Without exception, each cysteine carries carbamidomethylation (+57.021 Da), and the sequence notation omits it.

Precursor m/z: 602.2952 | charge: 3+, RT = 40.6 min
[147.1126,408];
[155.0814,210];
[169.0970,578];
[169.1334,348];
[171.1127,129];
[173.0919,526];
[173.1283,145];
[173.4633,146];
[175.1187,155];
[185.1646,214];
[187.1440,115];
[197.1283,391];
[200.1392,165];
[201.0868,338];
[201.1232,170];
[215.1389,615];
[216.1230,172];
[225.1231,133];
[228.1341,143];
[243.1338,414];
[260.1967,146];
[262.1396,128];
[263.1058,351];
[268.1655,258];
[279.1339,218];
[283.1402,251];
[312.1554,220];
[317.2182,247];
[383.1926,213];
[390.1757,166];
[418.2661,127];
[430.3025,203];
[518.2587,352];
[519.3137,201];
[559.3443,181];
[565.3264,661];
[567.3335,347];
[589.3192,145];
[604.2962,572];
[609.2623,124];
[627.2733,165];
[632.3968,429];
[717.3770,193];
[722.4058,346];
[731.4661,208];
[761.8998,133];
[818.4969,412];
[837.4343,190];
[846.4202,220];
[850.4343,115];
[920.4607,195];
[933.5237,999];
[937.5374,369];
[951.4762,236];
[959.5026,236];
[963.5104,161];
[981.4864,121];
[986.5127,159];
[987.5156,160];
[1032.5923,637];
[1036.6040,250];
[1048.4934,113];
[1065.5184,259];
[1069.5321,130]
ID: AESGPGQINNDYELGIK (prob. 0.99)
Precursor error: -0.1 ppm
Share of listed intensity explained: 22%
Backbone bonds with an ion: 11 of 16
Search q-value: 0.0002
Stretches of unproven order: A1-E2, S3-Q7
Annotated peaks:
147.1126 → y1
260.1967 → y2
317.2182 → y3
430.3025 → y4
559.3443 → y5
722.4058 → y6
837.4343 → y7
951.4762 → y8
1065.5184 → y9
201.0868 → b2
627.2733 → b7
1048.4934 → y9-NH3
609.2623 → b7-H2O
173.0919 → a2
283.1402 → int. PGQ

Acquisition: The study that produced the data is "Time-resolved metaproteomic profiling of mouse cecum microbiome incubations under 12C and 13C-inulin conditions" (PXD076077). Proteolytic enzyme: trypsin. Acquisition: HCD on Orbitrap Fusion.